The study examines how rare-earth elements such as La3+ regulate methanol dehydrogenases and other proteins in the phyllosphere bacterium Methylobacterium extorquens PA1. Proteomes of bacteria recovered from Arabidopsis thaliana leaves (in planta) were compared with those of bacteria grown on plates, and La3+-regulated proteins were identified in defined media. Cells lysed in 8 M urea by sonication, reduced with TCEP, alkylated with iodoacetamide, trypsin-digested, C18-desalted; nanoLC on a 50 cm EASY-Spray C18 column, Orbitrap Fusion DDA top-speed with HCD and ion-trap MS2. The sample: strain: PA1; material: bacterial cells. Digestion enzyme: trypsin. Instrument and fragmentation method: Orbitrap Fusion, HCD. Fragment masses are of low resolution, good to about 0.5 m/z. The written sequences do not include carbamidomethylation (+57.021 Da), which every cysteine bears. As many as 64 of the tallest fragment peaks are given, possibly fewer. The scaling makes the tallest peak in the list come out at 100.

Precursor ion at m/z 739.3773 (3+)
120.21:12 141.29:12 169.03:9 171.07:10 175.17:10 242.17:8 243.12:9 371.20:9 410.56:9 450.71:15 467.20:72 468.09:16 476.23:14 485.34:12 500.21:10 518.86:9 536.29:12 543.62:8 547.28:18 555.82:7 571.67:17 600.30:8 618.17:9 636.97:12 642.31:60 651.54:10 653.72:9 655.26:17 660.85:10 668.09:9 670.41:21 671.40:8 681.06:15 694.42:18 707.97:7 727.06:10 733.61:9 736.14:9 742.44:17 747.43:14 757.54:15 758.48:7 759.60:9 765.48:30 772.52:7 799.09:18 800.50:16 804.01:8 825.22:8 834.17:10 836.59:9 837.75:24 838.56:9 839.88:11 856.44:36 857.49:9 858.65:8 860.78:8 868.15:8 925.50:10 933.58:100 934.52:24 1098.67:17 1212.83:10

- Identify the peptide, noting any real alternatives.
  AREDVVEGLENAPAAFAGMLR
Certainty: 99%

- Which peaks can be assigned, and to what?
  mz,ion
175.17,y1
476.23,y4
547.28,y5
694.42,y6
765.48,y7
836.59,y8
933.58,y9
467.20,y9^2+
681.06,y13^2+
670.41,b6
856.44,b8
485.34,b9^2+
1098.67,b10
1212.83,b11
642.31,b12^2+
747.43,y7-H2O
733.61,p-H2O^3+
120.21,immonium F
671.40,b6 isotope
857.49,b8 isotope
934.52,y9 isotope

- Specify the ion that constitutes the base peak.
  Peak at m/z 933.58, assigned y9: the last 9 residues (PAAFAGMLR), charge 1+.